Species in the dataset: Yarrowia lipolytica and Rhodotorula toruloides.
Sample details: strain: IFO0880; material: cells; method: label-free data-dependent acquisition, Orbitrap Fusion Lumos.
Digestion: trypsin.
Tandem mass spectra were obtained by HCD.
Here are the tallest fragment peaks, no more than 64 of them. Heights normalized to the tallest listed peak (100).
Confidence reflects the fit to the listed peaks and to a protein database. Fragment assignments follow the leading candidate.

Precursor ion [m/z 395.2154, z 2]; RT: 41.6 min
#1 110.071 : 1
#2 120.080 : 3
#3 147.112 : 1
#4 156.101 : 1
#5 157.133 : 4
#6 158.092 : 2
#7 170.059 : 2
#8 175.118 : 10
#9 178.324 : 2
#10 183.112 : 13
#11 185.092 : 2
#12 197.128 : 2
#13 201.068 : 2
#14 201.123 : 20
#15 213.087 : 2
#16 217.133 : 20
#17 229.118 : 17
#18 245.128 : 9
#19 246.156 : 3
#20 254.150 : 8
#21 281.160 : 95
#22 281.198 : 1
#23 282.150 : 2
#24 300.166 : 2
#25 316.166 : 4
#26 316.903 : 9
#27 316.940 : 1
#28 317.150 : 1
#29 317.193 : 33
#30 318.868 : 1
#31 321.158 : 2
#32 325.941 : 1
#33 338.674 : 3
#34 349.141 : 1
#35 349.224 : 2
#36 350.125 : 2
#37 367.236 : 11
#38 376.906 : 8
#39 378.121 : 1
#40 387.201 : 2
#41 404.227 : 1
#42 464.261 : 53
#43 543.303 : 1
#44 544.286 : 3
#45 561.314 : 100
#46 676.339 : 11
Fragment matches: 175.118 = y1; 246.156 = y2; 317.193 = y3; 464.261 = y4; 561.314 = y5; 281.160 = y5²⁺; 676.339 = y6; 338.674 = y6²⁺; 229.118 = b2; 158.092 = y1-NH3; 300.166 = y3-NH3; 201.123 = a2; 185.092 = DP-CO internal; 213.087 = DP internal; 217.133 = PF-CO internal; 245.128 = PF internal; 316.166 = PFA internal; 387.201 = PFAA internal; 120.080 = imm. F
Candidate peptides:
- IDPFAAR - 99%
Molecular formula: C36H56N10O10
Theoretical neutral mass: 788.4181 Da
Intensity explained: 82%
Backbone bonds with an ion: 6 of 6
Observed mass: 788.416 Da
Residues whose order the peaks leave open: none